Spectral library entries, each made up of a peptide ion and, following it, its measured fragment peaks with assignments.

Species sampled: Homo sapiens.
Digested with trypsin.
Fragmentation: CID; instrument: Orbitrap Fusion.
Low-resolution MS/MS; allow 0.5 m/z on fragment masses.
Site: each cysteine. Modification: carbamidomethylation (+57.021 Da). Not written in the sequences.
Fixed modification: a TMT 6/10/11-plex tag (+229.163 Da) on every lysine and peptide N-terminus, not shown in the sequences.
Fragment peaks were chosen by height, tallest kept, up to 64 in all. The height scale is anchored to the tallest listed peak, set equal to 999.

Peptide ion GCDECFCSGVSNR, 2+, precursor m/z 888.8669
287.01 53 b1
356.18 58
359.02 53 y3-NH3
376.18 68 y3
418.96 58
454.15 64
464.14 69
465.19 73
471.19 56
490.21 74
532.12 72 y5
562.19 898 b3
601.17 56 y6-H2O
619.18 112 y6
663.13 87
691.21 199 b4
760.18 59
779.33 119 y7
823.27 73 a5
834.43 95
843.32 303
848.79 55
850.00 53
851.17 130 b5
857.47 65
862.29 53
864.70 66
871.52 56
872.42 56
873.69 78
879.58 161 parent-H2O++
880.34 270
926.38 116 y8
931.05 145
970.30 61 a6
998.32 158 b6
1086.41 278 y9
1087.59 53 y9 M+1
1124.30 72
1130.26 66
1158.35 158 b7
1197.42 151 y10-H2O
1198.45 69
1215.41 999 y10
1216.35 151 y10 M+1
1217.31 62
1227.56 57
1245.41 99 b8
1295.34 61
1302.41 174 b9
1312.46 88 y11-H2O
1330.45 130 y11
1373.47 74 a10
1401.50 310 b10
1488.44 75 b11
1490.51 84 y12
1547.53 110
1602.55 163 b12
1603.59 53 b12 M+1
1604.61 59
1619.55 181
1620.57 196
1621.53 120
1622.61 203
Confidence in the match: high